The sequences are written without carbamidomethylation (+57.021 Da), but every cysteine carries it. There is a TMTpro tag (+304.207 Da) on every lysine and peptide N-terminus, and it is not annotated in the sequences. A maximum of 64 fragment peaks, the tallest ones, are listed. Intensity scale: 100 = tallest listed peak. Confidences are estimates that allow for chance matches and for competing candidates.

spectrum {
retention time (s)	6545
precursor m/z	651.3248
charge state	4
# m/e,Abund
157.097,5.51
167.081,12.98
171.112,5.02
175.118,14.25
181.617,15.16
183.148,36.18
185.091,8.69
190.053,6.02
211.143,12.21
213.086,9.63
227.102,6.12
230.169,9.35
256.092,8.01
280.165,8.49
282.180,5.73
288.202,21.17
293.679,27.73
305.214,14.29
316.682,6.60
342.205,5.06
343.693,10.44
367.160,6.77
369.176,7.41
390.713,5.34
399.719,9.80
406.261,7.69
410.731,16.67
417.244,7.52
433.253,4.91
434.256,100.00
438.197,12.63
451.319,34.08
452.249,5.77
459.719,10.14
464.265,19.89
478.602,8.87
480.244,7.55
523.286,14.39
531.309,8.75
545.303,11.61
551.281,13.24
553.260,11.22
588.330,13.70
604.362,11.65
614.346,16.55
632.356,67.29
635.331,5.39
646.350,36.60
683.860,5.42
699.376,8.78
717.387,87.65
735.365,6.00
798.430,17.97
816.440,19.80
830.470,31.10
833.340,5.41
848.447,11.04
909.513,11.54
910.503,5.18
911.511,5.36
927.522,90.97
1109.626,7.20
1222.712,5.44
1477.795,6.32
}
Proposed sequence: EPTPSIAS(ph)DIS(ph)LPIATQELR [75%]; else EPTPS(ph)IASDIS(ph)LPIATQELR [20%]
From protein: Extended synaptotagmin-2 (ESYT2, A0FGR8)
Position in protein: 751-770
Species: Homo sapiens
Precursor neutral mass: 2601.270 Da
Peaks accounted for for the first candidate: 157.097 PS-CO internal; 167.081 PS-H2O internal; 175.118 y1; 183.148 LP-CO internal; 185.091 PS internal; 211.143 LP internal; 282.180 PIA internal; 288.202 y2; 305.214 tag ion; 406.261 a1; 417.244 y3; 434.256 b1; 464.265 y8^2+; 531.309 b2; 545.303 y4; 604.362 a3; 614.346 b3-H2O; 632.356 b3; 646.350 y5; 699.376 y6-H2O; 717.387 y6; 798.430 b5-H2O; 816.440 b5; 830.470 y7; 909.513 y8-H2O; 910.503 y8-NH3; 911.511 b6-H2O; 927.522 y8; 1109.626 y10-H3PO4; 1222.712 y11-H3PO4

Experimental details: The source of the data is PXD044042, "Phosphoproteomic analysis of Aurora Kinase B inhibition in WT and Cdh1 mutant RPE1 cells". Species of origin: Homo sapiens. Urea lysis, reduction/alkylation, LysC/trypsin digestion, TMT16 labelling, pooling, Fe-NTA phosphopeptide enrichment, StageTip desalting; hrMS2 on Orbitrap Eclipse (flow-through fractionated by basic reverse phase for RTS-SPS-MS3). Experimental condition: strain: RPE1; material: cells; tmt mix: wild type and Cdh1 mutant, barasertib and untreated. Digestion protease: trypsin. These are HCD spectra acquired on Orbitrap Eclipse.